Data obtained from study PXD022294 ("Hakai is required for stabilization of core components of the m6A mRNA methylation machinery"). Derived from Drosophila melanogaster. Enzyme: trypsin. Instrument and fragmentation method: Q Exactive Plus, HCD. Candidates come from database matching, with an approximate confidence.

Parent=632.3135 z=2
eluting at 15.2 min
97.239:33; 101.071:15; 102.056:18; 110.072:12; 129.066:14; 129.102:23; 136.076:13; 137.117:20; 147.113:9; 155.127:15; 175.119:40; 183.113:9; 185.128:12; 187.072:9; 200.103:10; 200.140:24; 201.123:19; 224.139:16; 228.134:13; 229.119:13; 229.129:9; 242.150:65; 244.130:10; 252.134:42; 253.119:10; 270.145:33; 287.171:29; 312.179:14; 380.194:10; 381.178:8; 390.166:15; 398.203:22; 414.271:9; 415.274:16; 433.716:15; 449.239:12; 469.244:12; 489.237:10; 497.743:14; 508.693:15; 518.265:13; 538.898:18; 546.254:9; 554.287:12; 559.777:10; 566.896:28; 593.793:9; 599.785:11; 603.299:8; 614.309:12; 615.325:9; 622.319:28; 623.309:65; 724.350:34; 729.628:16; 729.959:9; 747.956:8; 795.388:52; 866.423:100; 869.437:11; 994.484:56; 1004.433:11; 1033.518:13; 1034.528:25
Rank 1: (+42.01)-NLQAATSSHHR 75%
Precursor neutral mass: 1262.612 Da
Fragment matches:
m/z 101.071: imm. Q
m/z 110.072: imm. H
m/z 129.066: a1
m/z 175.119: y1
m/z 200.103: int(QA)
m/z 242.150: a2
m/z 244.130: int(AAT)
m/z 252.134: b2-H2O
m/z 253.119: b2-NH3
m/z 270.145: b2
m/z 312.179: y2
m/z 380.194: b3-H2O
m/z 381.178: b3-NH3
m/z 398.203: b3
m/z 433.716: y8^2
m/z 449.239: y3
m/z 469.244: b4
m/z 489.237: y9-NH3^2
m/z 497.743: y9^2
m/z 518.265: y4-H2O
m/z 554.287: y10^2
m/z 623.309: y5
m/z 724.350: y6
m/z 795.388: y7
m/z 866.423: y8
m/z 994.484: y9